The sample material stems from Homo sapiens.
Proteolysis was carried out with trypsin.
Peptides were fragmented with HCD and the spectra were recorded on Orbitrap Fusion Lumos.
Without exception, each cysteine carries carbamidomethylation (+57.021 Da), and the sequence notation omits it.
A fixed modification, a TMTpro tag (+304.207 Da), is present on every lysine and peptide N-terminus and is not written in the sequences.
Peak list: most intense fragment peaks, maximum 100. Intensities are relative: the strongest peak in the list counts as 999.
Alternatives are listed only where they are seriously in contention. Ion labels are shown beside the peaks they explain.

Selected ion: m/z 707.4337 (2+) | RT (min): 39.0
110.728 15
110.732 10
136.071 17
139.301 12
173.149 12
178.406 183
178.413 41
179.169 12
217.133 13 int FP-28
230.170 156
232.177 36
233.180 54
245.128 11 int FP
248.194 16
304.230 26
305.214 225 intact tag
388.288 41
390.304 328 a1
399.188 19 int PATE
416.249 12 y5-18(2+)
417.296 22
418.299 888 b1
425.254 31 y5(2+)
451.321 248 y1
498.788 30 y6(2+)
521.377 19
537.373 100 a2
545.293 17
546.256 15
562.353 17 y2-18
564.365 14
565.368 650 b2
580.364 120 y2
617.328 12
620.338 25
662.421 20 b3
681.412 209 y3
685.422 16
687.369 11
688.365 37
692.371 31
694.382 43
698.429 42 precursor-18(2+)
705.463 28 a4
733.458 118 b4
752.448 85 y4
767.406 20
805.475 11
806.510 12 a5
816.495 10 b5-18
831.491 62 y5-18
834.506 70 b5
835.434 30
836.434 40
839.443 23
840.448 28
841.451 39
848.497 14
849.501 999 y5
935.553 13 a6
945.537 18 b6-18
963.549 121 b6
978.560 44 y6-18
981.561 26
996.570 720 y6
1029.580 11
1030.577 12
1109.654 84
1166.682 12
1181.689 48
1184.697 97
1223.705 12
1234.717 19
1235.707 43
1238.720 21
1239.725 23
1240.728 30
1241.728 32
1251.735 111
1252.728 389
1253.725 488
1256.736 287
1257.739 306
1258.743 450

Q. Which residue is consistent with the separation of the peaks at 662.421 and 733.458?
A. The step is 71.037; alanine (A) has residue mass 71.037 and matches it.

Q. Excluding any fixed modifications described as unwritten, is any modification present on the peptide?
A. No, nothing to report.

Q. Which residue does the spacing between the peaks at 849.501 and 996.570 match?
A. For a gap of 147.069, the match is phenylalanine (F), with residue mass 147.068.

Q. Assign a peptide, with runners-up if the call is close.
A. {"IFPATEK": "confident"}